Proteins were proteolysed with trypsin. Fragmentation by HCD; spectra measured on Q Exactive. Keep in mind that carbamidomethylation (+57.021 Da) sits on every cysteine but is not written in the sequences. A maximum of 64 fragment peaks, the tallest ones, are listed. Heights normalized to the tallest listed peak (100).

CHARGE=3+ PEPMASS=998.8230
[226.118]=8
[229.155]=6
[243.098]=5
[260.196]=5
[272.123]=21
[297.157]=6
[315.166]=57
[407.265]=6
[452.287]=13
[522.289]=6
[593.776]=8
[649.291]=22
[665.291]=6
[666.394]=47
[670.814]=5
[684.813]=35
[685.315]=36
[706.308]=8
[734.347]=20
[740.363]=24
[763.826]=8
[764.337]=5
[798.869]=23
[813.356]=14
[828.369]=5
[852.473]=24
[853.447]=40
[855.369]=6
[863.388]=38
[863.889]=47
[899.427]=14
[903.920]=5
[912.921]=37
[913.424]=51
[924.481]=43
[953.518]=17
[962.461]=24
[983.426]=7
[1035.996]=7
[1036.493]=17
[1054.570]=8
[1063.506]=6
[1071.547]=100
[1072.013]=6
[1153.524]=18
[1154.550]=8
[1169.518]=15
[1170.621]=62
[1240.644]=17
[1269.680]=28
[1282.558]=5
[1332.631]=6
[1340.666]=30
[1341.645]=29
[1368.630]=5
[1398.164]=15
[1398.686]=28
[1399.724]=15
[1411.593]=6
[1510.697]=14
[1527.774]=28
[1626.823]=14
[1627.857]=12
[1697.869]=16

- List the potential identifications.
  AKDPQESEFHQAVEEVVFAIW(+31.99)DFLK (high)

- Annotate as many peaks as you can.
  y2: 260.20
y3: 407.27
y4: 522.29
y5: 740.36
y6: 853.45
y7: 924.48
y8: 1071.55
y9: 1170.62
y10: 1269.68
y12: 1527.77
y13: 1626.82
y14: 1697.87
y22 2+: 1340.67
y23 2+: 1398.16
b3: 315.17
b10: 1169.52
b11 2+: 649.29
b12: 1368.63
b12 2+: 684.81
b13 2+: 734.35
b14 2+: 798.87
b15 2+: 863.39
b16 2+: 912.92
b17 2+: 962.46
b18 2+: 1036.00
y19-H2O 2+: 1154.55
b3-H2O: 297.16
b16-H2O 2+: 903.92
internal PQ: 226.12
b12 2+ isotope: 685.32
b15 2+ isotope: 863.89
b16 2+ isotope: 913.42
b18 2+ isotope: 1036.49

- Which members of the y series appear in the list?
  y2, y3, y4, y5, y6, y7, y8, y9, y10, y12, y13, y14, y22 and y23.

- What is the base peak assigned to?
  m/z: 1071.547 | Ion: y8 | Description: the last 8 residues (FAIWDFLK), charge 1+

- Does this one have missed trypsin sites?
  1 missed, following K2.